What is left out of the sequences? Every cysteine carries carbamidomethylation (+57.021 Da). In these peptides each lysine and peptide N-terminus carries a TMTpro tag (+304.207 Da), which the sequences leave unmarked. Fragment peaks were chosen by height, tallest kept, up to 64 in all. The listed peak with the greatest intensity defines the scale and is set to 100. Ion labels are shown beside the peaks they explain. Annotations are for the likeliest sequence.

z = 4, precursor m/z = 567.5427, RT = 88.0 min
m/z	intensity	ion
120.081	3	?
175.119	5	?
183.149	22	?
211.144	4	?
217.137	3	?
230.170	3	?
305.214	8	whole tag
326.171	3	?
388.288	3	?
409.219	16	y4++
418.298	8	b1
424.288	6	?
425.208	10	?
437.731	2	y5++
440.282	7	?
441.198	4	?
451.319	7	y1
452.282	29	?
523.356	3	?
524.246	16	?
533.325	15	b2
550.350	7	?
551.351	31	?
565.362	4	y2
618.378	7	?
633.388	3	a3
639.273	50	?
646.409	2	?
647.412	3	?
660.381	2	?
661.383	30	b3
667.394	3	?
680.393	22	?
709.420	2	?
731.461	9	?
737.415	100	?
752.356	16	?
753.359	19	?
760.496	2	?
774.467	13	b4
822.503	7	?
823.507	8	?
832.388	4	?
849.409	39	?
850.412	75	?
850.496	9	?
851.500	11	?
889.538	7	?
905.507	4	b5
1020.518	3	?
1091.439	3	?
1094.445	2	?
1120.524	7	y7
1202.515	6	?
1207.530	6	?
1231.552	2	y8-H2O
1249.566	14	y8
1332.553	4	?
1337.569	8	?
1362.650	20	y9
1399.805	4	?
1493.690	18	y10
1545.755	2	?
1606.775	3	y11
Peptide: IDQLMIEMDGTENK, carrying a sodium ion in place of a proton (+21.982 Da) at an undetermined site
Est. probability: 90%
Neutral mass: 2266.142 Da

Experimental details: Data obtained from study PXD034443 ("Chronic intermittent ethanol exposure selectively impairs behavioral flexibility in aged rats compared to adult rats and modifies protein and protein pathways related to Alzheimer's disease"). Sample origin: Rattus norvegicus. Conditions of this sample: material: hippocampus; time: young adult (8 weeks old at start); tmt mix: ethanol gavage and water gavage rats; fraction: 24. Digestion of the proteins employed trypsin. The spectra were recorded on Q Exactive HF.